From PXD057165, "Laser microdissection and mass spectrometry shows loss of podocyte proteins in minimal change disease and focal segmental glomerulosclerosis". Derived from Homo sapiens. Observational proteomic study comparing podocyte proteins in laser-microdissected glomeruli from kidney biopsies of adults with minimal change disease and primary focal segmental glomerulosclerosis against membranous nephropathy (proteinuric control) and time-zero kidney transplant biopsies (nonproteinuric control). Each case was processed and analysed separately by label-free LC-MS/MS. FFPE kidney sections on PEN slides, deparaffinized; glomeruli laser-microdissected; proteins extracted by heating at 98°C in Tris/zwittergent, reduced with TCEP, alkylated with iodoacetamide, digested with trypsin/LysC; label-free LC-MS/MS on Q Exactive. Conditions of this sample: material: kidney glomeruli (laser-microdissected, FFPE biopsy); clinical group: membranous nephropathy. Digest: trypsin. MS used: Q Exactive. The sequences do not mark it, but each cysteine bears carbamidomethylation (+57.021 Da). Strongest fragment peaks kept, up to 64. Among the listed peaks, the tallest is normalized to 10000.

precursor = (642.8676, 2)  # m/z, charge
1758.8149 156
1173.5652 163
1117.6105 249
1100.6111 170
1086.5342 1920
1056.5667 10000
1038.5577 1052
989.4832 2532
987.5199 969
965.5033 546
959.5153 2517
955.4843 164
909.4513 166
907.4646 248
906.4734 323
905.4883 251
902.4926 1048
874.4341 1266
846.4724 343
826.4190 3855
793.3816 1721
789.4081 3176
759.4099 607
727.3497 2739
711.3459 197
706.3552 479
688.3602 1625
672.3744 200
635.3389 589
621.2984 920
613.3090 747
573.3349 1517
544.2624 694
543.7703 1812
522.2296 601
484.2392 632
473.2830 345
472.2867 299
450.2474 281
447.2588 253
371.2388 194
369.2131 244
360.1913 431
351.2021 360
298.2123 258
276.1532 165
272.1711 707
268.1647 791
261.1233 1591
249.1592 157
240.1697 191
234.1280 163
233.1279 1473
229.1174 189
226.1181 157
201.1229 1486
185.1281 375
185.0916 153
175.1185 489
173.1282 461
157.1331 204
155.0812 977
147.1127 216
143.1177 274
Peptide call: LAILDSQAGQIR (confidence 0.90)
Modifications: none | Formula: C55H97N17O18 | Error: +0.7 ppm | Share of listed intensity explained: 8% | Backbone bonds with an ion: 7 of 11 | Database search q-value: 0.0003 | Protein: Pleckstrin homology-like domain family B member 1 (PHLDB1, Q86UU1) | Location: 848-859 | Measured neutral mass: 1283.721 Da | Order taken from the database: L1-A2, Q7-A8, G9-I11
Peak assignments: 157.1331 (a2); 175.1185 (y1); 185.1281 (b2); 298.2123 (b3); 473.2830 (y4); 672.3744 (y6); 759.4099 (y7); 874.4341 (y8); 987.5199 (y9); 1100.6111 (y10)